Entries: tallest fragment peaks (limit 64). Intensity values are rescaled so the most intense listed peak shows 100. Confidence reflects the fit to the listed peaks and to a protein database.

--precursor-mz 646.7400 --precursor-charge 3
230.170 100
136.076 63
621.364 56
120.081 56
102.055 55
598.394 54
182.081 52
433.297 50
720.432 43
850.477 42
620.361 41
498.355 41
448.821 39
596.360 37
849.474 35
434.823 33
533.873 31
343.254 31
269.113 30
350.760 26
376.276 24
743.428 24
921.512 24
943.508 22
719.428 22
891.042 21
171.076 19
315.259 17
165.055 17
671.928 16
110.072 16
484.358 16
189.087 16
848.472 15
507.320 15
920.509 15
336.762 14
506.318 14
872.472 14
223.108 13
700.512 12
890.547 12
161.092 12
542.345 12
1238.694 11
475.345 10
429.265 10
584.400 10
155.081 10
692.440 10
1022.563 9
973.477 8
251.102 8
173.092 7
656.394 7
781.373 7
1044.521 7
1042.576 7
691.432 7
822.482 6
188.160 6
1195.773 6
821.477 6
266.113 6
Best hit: [TMT6plex]-LK[TMT6plex]PVVAEFYGK[TMT6plex], 0.99
Mods: a TMT 6/10/11-plex tag on the N-terminus, a TMT 6/10/11-plex tag on K2 and a TMT 6/10/11-plex tag on K11
Chemical formula: C85[13C]12H155N16[15N]3O21
Calculated monoisotopic mass: 1937.1959 Da
Precursor neutral mass: 1937.198 Da
Cleavage: one end was not made by the enzyme
Fragment assignments:
230.170 100 = tag ion
136.076 63 = immonium Y
621.364 56 = unassigned
120.081 56 = immonium F
102.055 55 = immonium E
598.394 54 = b7++
182.081 52 = unassigned
433.297 50 = y2
720.432 43 = unassigned
850.477 42 = unassigned
620.361 41 = unassigned
498.355 41 = b5++
448.821 39 = b4++
596.360 37 = y3
849.474 35 = unassigned
434.823 33 = unassigned
533.873 31 = b6++
343.254 31 = b1
269.113 30 = unassigned
350.760 26 = b2++
376.276 24 = y1
743.428 24 = y4
921.512 24 = unassigned
943.508 22 = y6
719.428 22 = unassigned
891.042 21 = unassigned
171.076 19 = unassigned
315.259 17 = a1
165.055 17 = unassigned
671.928 16 = b8++
110.072 16 = unassigned
484.358 16 = unassigned
189.087 16 = unassigned
848.472 15 = unassigned
507.320 15 = unassigned
920.509 15 = unassigned
336.762 14 = unassigned
506.318 14 = unassigned
872.472 14 = y5
223.108 13 = unassigned
700.512 12 = b2
890.547 12 = unassigned
161.092 12 = unassigned
542.345 12 = unassigned
1238.694 11 = y9
475.345 10 = unassigned
429.265 10 = unassigned
584.400 10 = unassigned
155.081 10 = unassigned
692.440 10 = unassigned
1022.563 9 = unassigned
973.477 8 = unassigned
251.102 8 = unassigned
173.092 7 = unassigned
656.394 7 = unassigned
781.373 7 = unassigned
1044.521 7 = unassigned
1042.576 7 = y7
691.432 7 = unassigned
822.482 6 = unassigned
188.160 6 = unassigned
1195.773 6 = b7
821.477 6 = unassigned
266.113 6 = unassigned

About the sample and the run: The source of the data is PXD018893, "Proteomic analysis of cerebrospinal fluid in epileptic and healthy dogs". The sample was prepared from Canis lupus familiaris. Cerebrospinal fluid proteomes of healthy dogs, dogs with idiopathic epilepsy with or without antiepileptic medication, and dogs with seizures due to structural brain abnormalities were compared. Individual samples were TMT-labelled and multiplexed with a pooled internal standard. Sample details: material: cerebrospinal fluid. enzyme=trypsin. Acquisition was done on Q Exactive Plus.